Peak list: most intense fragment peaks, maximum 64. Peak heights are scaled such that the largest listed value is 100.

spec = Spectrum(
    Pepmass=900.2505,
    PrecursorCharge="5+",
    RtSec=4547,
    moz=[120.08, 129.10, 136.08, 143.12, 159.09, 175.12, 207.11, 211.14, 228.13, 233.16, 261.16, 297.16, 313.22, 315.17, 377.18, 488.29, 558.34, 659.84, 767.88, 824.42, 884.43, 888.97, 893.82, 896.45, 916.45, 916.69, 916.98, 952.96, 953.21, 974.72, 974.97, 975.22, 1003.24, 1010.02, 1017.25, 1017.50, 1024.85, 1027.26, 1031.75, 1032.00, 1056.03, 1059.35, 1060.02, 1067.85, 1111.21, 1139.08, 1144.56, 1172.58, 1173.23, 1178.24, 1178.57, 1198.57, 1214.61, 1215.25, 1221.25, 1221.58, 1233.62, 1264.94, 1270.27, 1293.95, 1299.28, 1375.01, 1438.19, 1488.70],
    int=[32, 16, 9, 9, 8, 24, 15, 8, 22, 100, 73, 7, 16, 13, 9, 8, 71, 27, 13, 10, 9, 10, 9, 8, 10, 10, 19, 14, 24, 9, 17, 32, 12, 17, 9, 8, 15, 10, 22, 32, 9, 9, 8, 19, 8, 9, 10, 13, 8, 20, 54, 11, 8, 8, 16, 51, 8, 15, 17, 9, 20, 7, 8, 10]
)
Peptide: LFIGGLSFETTEESLRNYYEQWGKLTDC(cam)VVMRDPASKR as its M+1 isotope - fairly high
Mods: carbamidomethylation on C28; Formula: C199H307N53O62S2; Calculated mass: 4495.1941 Da; Share of listed intensity explained: 60%; Cleavages seen: 17 of 37; From protein: Heterogeneous nuclear ribonucleoproteins A2/B1 (HNRNPA2B1, P22626); Protein positions: 23-60; Protein's organism: Homo sapiens; Neutral mass: 4496.216 Da (M+1 peak); Order not shown by the fragments: L1-F2, T11-E12, S14-Q21, G23-K24, T26-D27, C28-D33, P34-K37
Assigned peaks: Imm-F 120.08, Imm-Y 136.08, Imm-W 159.09, y1 175.12, int(IGG) 228.13, a2 233.16, b2 261.16, int(GGLS) 315.17, b5 488.29, y5 558.34, y11^2 659.84, y13^2 767.88, y14^2 824.42, prec-H2O^5 896.45, y16^2 916.98, y17^2 1010.02, y25^3 1024.85, y26^3 1067.85, y28^3 1144.56, y29^3 1178.24, y29^3 iso1 1178.57, y30^3 1221.25, y30^3 iso1 1221.58, y31^3 1270.27, y32^3 1299.28, y35^3 1375.01

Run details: Source species: Homo sapiens. Sample conditions: clinical group: histologically normal; time: fetal; material: ovary; extract: basic reversed-phase peptide fractionation; method: basic reversed-phase fractionation, LTQ Orbitrap Elite; fraction: 03. Peptides were produced with trypsin as the protease. Fragmentation technique: HCD.